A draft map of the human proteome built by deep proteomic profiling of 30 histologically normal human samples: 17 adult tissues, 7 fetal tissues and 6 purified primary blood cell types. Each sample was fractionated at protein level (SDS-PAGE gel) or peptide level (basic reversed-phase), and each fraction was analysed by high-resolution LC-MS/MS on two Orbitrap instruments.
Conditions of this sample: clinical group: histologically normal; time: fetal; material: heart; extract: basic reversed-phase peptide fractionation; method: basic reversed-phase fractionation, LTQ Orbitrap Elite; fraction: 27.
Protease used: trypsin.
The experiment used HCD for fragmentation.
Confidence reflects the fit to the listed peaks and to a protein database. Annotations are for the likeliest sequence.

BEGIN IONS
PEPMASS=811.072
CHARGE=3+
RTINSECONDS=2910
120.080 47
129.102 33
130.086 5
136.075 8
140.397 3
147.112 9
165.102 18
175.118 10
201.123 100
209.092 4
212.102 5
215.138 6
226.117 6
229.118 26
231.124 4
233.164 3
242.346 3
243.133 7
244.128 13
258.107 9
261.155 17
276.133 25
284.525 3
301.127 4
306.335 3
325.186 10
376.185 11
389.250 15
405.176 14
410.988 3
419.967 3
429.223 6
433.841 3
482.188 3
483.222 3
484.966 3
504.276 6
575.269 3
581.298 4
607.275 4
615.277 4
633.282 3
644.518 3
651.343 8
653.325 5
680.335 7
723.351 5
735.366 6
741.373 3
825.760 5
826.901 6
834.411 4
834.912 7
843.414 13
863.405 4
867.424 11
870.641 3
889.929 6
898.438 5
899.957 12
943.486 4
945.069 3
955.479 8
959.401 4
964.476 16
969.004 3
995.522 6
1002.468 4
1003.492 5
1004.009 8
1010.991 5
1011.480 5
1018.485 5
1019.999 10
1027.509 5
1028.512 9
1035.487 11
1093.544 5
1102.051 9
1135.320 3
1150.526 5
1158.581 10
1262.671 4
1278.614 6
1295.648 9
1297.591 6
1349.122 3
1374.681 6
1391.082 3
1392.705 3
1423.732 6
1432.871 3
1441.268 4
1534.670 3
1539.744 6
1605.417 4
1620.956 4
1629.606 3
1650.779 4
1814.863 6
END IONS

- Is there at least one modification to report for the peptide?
  Modifications to report: none.

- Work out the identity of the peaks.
  147.112 (y1), 261.155 (y2), 389.250 (y3), 504.276 (y4), 651.343 (y5), 867.424 (y7), 995.522 (y8), 1158.581 (y9), 1295.648 (y10), 1423.732 (y11), 843.414 (y13++), 899.957 (y14++), 1028.512 (y16++), 1102.051 (y17++), 229.118 (b2), 376.185 (b3), 633.282 (b5), 964.476 (b15++), 129.102 (y1-H2O), 130.086 (y1-NH3), 244.128 (y2-NH3), 1278.614 (y10-NH3), 834.411 (y13-H2O++), 834.912 (y13-NH3++), 955.479 (y15-H2O++), 1019.999 (y16-NH3++), 1093.544 (y17-NH3++), 615.277 (b5-H2O), 201.123 (a2), 215.138 (internal EI-CO), 243.133 (internal EI), 258.107 (internal QE), 276.133 (internal FQ), 301.127 (internal HY), 405.176 (internal FQE), 429.223 (internal KHY), 120.080 (immonium F), 136.075 (immonium Y)

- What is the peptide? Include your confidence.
  - DIFQEIFDKHYKTDFDKNK | 99%

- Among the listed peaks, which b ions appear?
  b2, b3, b5 and b15.